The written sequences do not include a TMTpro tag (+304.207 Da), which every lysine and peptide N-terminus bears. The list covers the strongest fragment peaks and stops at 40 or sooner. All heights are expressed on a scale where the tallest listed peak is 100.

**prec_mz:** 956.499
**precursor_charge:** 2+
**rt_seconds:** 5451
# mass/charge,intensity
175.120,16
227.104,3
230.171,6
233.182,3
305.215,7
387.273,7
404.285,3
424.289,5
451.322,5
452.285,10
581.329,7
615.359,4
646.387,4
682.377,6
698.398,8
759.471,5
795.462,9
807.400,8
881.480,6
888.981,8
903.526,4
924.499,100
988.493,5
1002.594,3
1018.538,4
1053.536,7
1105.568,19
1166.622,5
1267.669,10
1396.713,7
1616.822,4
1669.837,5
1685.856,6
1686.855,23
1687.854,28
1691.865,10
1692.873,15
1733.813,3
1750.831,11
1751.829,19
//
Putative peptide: FETLEPEM(+15.99)NALAAR
Match probability: 99%
Modifications: oxidation on M8
Elemental formula: C77[13C]7H135N19[15N]2O27S
Matched intensity: 49%
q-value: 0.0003
From protein: Spectrin beta chain (Sptbn2, Q68FG2)
Residues whose order the peaks leave open: P6-M8, N9-A13
Annotated peaks: 924.499: b5+, 175.120: y1+, 452.285: b1+, 1267.669: y12-CH4SO+, 795.462: b4+, 698.398: y7-CH4SO+, 581.329: b2+, 305.215: whole tag, 1053.536: y10-CH4SO+, 1396.713: y13-CH4SO+, 682.377: b3+, 424.289: a1+, 1166.622: y11-CH4SO+, 988.493: y9+, 615.359: y6+

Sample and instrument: Species of origin: Mus musculus. Recorded for this sample: run type: fraction series; material: hippocampus; fraction: 40. Peptides were produced with trypsin as the protease. Fragmentation by HCD; spectra measured on Orbitrap Exploris 480.